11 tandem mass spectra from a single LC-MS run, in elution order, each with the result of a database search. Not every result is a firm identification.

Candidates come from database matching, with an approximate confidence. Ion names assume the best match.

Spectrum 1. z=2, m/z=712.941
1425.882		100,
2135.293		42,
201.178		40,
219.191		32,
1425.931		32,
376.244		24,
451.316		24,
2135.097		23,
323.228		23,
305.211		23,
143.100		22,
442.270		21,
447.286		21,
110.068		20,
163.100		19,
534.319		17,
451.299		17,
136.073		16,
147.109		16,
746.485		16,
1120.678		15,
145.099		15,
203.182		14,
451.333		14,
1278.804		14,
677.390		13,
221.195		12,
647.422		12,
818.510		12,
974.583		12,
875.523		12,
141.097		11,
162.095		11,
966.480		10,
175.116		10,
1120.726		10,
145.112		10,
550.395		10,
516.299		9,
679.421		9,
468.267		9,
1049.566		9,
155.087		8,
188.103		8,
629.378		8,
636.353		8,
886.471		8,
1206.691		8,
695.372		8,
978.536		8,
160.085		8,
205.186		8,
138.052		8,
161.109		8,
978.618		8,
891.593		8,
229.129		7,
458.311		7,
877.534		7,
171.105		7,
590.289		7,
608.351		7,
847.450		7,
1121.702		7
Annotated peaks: 451.316 is y1 | 550.395 is y2 | 679.421 is y3 | 891.593 is y5 | 978.618 is y6 | 376.244 is b1 | 447.286 is b2 | 534.319 is b3 | 746.485 is b5 | 875.523 is b6 | 974.583 is b7 | 516.299 is b3-18 | 305.211 is intact tag
Peptide: [iTRAQ8plex]-AASIVEVK[iTRAQ8plex]
Confidence: secure
Backbone bonds with an ion: 6 of 7

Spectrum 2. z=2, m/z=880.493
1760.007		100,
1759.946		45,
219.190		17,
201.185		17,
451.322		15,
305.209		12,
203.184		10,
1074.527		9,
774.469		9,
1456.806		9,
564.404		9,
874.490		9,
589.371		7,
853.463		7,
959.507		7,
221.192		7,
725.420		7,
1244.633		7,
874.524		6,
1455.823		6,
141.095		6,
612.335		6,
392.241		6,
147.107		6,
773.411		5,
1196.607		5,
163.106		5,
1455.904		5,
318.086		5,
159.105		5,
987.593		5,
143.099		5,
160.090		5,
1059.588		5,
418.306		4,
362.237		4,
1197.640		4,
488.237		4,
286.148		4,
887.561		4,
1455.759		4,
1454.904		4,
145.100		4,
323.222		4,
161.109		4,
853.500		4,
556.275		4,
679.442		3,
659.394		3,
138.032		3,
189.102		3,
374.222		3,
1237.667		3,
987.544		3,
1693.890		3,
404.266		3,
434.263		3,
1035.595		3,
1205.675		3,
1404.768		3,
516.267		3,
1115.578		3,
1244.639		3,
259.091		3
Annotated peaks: 451.322 is y1 | 564.404 is y2 | 679.442 is y3 | 1035.595 is y6 | 392.241 is b1 | 612.335 is b3 | 725.420 is b4 | 853.463 is b5 | 1196.607 is b8 | 1760.007 is p
Peptide: [iTRAQ8plex]-SYGLQVEDLK[iTRAQ8plex]
Confidence: probable
Backbone bonds with an ion: 7 of 9

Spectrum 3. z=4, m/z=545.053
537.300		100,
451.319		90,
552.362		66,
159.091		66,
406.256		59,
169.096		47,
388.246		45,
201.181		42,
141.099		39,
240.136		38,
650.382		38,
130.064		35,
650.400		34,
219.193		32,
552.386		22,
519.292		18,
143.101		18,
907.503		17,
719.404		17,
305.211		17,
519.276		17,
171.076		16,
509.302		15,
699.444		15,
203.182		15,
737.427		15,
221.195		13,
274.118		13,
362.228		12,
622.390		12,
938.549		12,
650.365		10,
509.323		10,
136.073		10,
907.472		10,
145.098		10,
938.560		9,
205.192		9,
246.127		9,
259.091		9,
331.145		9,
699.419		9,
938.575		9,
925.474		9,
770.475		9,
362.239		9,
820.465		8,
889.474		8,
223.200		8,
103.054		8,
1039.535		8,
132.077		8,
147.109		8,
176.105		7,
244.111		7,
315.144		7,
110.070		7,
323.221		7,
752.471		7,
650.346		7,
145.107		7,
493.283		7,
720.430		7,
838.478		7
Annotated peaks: 451.319 is y1 | 552.362 is y2 | 699.444 is y3 | 770.475 is y4 | 938.560 is y6 | 406.256 is b1 | 537.300 is b2 | 650.382 is b3 | 737.427 is b4 | 838.478 is b5 | 752.471 is y4-18 | 519.292 is b2-18 | 719.404 is b4-18 | 820.465 is b5-18 | 907.472 is b6-18 | 509.302 is a2 | 622.390 is a3 | 169.096 is internal-AP | 240.136 is internal-APA | 274.118 is internal-SW | 315.144 is internal-WGA | 159.091 is W immonium | 305.211 is intact tag
Peptide: [iTRAQ8plex]-TMISTSWGAPAAFTK[iTRAQ8plex]
Confidence: secure
Backbone bonds with an ion: 10 of 14

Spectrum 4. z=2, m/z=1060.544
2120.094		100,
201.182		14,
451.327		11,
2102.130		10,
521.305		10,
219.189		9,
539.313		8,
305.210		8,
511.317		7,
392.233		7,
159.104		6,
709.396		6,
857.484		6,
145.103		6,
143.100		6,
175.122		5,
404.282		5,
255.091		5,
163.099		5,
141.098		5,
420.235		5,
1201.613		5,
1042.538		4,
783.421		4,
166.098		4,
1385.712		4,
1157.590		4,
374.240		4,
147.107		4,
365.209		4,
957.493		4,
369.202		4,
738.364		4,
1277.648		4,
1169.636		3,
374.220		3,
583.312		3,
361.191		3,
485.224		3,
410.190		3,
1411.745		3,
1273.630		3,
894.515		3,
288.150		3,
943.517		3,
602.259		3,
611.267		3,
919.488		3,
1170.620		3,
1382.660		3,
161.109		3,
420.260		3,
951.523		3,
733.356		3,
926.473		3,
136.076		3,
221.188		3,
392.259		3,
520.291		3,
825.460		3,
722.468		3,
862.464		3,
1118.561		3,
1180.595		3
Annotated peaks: 451.327 is y1 | 709.396 is y3 | 951.523 is y5 | 1385.712 is y9 | 539.313 is b2 | 1169.636 is b8 | 1411.745 is b10 | 521.305 is b2-18 | 511.317 is a2
Peptide: [iTRAQ8plex]-SFPVSAFEIEEEK[iTRAQ8plex]
Confidence: uncertain
Next best: [iTRAQ8plex]-SFPVSAFELEEEK[iTRAQ8plex] - uncertain
Leucine and isoleucine cannot be told apart here.

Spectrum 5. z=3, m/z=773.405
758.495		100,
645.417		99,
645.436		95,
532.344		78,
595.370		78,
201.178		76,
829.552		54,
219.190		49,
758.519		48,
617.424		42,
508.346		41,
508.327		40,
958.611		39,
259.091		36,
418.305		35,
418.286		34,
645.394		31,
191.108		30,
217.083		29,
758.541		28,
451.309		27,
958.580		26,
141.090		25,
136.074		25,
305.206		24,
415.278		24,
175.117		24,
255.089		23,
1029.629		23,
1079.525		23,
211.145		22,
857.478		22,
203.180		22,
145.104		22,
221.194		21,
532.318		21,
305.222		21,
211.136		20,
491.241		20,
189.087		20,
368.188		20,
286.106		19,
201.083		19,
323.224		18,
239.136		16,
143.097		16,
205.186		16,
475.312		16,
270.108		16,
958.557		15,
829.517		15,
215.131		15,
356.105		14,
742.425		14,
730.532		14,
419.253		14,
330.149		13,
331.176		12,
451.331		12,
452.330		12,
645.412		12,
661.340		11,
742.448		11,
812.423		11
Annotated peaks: 508.346 is y2 | 595.370 is y3 | 742.448 is y4 | 857.478 is y5 | 418.305 is b1 | 475.312 is b2 | 532.344 is b3 | 645.417 is b4 | 758.519 is b5 | 829.552 is b6 | 958.580 is b7 | 1029.629 is b8
Peptide: [iTRAQ8plex]-LGGLLAEASSEEDFSGK[iTRAQ8plex]
Confidence: secure
Backbone bonds with an ion: 12 of 16

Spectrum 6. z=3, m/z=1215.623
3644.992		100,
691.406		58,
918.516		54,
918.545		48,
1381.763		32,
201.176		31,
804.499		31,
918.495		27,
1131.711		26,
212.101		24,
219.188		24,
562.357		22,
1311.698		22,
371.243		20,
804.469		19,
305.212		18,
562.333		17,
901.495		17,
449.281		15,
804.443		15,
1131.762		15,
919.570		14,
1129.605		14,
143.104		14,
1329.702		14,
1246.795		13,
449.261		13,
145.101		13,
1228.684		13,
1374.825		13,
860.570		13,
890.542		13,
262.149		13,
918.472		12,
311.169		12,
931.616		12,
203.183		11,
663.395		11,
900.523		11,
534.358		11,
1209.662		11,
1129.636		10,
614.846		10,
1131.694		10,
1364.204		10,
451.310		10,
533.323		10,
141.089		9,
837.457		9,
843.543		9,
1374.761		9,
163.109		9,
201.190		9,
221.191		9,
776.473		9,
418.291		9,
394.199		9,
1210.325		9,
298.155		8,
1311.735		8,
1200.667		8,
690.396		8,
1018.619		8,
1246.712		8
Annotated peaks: 371.243 is y3 | 860.570 is y5 | 931.616 is y6 | 1018.619 is y7 | 1131.711 is y8 | 1374.825 is y10 | 1364.204 is y23^2+ | 449.261 is b2 | 562.357 is b3 | 691.406 is b4 | 804.469 is b5 | 918.516 is b6 | 1129.605 is b8 | 1228.684 is b9 | 843.543 is y5-17 | 900.523 is b6-18 | 901.495 is b6-17 | 1311.735 is b10-18 | 534.358 is a3 | 663.395 is a4 | 1209.662 is p-18^3+ | 311.169 is internal-PNV | 305.212 is intact tag
Peptide: [iTRAQ8plex]-SGLEINPNVTAIEAEEGLEQDLSAGK[iTRAQ8plex]PVR
Confidence: probable
Backbone bonds with an ion: 13 of 28

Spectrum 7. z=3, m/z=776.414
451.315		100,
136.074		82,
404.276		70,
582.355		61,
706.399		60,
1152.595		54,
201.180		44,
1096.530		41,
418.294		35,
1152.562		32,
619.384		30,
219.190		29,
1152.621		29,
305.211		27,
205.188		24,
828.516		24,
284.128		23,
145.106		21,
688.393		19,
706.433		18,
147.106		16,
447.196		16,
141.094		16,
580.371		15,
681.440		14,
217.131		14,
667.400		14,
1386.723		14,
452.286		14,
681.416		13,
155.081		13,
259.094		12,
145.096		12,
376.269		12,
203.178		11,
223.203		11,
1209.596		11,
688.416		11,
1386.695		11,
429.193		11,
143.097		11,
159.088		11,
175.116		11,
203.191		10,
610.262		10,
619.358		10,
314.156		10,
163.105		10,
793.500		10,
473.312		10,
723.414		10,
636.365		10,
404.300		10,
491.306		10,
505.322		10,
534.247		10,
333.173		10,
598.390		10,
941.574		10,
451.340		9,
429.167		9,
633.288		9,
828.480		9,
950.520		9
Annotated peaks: 451.315 is y1 | 582.355 is y2 | 681.416 is y3 | 828.480 is y4 | 941.574 is y5 | 404.276 is b1 | 491.306 is b2 | 619.358 is b3 | 706.399 is b4 | 950.520 is b6 | 1152.595 is b8 | 1386.695 is b10 | 688.393 is b4-18 | 136.074 is Y immonium | 305.211 is intact tag
Peptide: [iTRAQ8plex]-VSQSPFSDYALFVMK[iTRAQ8plex]
Confidence: secure
Backbone bonds with an ion: 11 of 14

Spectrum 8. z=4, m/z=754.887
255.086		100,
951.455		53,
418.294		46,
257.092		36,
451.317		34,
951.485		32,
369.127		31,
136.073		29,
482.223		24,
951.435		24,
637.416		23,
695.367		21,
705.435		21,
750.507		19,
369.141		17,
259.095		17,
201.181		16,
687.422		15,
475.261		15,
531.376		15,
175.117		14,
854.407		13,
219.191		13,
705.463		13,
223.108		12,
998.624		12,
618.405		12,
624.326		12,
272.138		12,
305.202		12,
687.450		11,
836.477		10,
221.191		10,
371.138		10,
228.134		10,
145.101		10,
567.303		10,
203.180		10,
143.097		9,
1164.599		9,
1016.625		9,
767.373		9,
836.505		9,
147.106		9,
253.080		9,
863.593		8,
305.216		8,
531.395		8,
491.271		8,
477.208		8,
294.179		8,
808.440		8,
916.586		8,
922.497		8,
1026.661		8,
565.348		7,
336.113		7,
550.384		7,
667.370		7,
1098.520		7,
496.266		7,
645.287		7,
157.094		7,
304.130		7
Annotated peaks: 175.117 is y1 | 475.261 is y4 | 767.373 is y6 | 854.407 is y7 | 951.455 is y8 | 418.294 is b1 | 531.376 is b2 | 618.405 is b3 | 705.435 is b4 | 1016.625 is b7 | 272.138 is y2-17 | 687.422 is b4-18 | 998.624 is b7-18 | 304.130 is internal-TMA | 136.073 is Y immonium
Peptide: [iTRAQ8plex]-IISSPLTMASYGDVINVPSYESVNR
Confidence: probable
Backbone bonds with an ion: 10 of 24

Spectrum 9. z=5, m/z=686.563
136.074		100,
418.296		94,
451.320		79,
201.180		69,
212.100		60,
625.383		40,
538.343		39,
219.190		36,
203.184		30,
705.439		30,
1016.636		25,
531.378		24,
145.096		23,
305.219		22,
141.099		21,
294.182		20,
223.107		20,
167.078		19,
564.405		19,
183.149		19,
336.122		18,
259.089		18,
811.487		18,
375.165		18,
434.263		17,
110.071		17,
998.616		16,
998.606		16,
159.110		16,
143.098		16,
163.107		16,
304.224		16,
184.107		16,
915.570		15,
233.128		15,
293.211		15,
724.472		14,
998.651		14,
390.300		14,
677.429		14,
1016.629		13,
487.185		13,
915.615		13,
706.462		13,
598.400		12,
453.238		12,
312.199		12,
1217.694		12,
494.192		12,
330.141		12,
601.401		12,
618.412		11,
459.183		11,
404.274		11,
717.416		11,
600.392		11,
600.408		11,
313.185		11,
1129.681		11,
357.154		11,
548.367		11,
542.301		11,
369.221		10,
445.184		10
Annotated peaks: 451.320 is y1 | 538.343 is y2 | 625.383 is y3 | 811.487 is y5 | 418.296 is b1 | 531.378 is b2 | 618.412 is b3 | 705.439 is b4 | 915.570 is b6 | 1016.629 is b7 | 600.408 is b3-18 | 998.616 is b7-18 | 1129.681 is b8-18 | 390.300 is a1 | 375.165 is internal-PNY | 136.074 is Y immonium
Peptide: [iTRAQ8plex]-LISSPLTMASYGDVIYVPNYESVSSK[iTRAQ8plex]
Confidence: probable
Backbone bonds with an ion: 10 of 25

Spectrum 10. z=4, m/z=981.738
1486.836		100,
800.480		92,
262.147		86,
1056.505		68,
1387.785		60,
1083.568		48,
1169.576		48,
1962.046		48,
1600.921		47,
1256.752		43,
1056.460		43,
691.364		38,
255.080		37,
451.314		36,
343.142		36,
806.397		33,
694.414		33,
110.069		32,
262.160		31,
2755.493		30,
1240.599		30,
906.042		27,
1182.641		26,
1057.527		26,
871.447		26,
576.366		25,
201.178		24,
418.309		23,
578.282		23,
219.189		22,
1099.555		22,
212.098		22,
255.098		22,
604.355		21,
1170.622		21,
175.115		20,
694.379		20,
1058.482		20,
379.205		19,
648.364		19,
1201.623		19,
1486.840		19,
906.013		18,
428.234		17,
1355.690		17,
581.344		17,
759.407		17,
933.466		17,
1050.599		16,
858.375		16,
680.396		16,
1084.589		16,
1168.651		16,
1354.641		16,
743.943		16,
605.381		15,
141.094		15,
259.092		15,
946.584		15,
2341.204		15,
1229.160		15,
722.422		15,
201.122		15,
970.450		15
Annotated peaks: 578.282 is y5 | 691.364 is y6 | 806.397 is y7 | 1056.460 is y9 | 1169.576 is y10 | 1240.599 is y11 | 1354.641 is y12 | 1256.752 is b5 | 1387.785 is b6 | 694.414 is b6^2+ | 1486.840 is b7 | 743.943 is b7^2+ | 800.480 is b8^2+ | 906.013 is b10^2+ | 1050.599 is b13^2+ | 1229.160 is b16^2+ | 2755.493 is b19
Peptide: [iTRAQ8plex]-K[iTRAQ8plex]LENYMVLPNMASIEDINAISYDLC[Carbamidomethyl]GSVR
Confidence: probable
Backbone bonds with an ion: 14 of 28

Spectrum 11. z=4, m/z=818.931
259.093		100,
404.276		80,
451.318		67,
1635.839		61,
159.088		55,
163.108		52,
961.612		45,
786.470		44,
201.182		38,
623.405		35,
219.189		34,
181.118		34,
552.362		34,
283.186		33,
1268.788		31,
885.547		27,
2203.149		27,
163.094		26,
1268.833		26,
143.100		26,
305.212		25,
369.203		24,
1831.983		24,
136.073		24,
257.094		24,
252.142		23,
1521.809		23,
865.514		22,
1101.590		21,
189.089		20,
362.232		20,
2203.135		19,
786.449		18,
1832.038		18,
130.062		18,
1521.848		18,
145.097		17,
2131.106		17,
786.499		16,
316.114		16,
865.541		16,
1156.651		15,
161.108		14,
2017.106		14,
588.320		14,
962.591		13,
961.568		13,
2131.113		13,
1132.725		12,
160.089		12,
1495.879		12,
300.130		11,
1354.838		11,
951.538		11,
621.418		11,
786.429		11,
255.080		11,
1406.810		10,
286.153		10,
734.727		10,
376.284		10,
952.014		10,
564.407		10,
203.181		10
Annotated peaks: 451.318 is y1 | 552.362 is y2 | 623.405 is y3 | 786.470 is y4 | 885.547 is y5 | 362.232 is b1 | 1156.651 is b8 | 1406.810 is b10 | 1521.809 is b11 | 1635.839 is b12 | 1831.983 is b14 | 952.014 is b15^2+ | 2017.106 is b16 | 2131.106 is b17 | 1101.590 is b18^2+ | 300.130 is internal-ANN | 136.073 is Y immonium | 305.212 is intact tag
Peptide: [iTRAQ8plex]-GPLENLLDHLDNPVANNAWVYATK[iTRAQ8plex]
Confidence: secure
Backbone bonds with an ion: 15 of 23

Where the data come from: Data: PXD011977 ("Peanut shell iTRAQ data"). The sample is from Arachis hypogaea. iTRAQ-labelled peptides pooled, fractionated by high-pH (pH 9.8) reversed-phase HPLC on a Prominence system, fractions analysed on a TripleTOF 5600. Sample details: run type: fraction series; material: shell; extract: high-pH reversed-phase peptide fraction; itraq channels: mixed treatment conditions. The enzyme used for digestion was trypsin. Instrument used: TripleTOF 5600.